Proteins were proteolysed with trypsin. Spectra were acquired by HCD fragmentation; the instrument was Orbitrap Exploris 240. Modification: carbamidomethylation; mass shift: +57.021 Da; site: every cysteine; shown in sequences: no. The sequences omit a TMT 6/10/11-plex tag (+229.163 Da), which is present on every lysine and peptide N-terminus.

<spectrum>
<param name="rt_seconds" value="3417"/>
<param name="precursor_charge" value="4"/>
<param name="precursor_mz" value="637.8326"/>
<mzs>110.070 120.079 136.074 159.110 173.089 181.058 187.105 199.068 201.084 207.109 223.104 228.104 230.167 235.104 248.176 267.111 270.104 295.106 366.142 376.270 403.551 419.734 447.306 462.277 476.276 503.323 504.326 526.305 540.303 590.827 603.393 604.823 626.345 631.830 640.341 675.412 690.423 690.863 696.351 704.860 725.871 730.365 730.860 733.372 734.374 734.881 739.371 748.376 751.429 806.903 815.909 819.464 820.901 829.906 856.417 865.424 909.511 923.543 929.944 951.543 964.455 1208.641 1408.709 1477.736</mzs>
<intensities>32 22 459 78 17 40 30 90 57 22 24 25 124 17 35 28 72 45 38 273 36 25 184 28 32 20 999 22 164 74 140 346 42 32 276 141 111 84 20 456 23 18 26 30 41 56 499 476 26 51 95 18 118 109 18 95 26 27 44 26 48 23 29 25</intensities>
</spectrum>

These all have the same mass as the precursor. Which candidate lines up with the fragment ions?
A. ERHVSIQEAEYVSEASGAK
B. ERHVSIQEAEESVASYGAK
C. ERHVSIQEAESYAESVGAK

The answer is C. Totals of matched b and y ions: 13 for A, 13 for B and 20 for C.

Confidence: almost certain
Ions assigned: imm H = 110.070 | imm Y = 136.074 | internal VS-CO = 159.110 | internal EA-CO = 173.089 | internal VS = 187.105 | internal EA = 201.084 | internal YA-CO = 207.109 | intact tag = 230.167 | internal YA = 235.104 | y1 = 376.270 | b8³⁺ = 403.551 | b5²⁺ = 419.734 | y2 = 447.306 | b6²⁺ = 476.276 | y3 = 504.326 | b7²⁺ = 540.303 | y4 = 603.393 | b8²⁺ = 604.823 | b9-NH3²⁺ = 631.830 | b9²⁺ = 640.341 | y5 = 690.423 | b10-NH3²⁺ = 696.351 | b10²⁺ = 704.860 | b11-H2O²⁺ = 739.371 | b11²⁺ = 748.376 | b4 = 751.429 | y6 = 819.464 | b12-H2O²⁺ = 820.901 | b12²⁺ = 829.906 | b13-H2O²⁺ = 856.417 | b13²⁺ = 865.424 | a6 = 923.543 | b14²⁺ = 929.944 | b6 = 951.543 | b15-H2O²⁺ = 964.455 | b8 = 1208.641 | b10 = 1408.709 | b11-H2O = 1477.736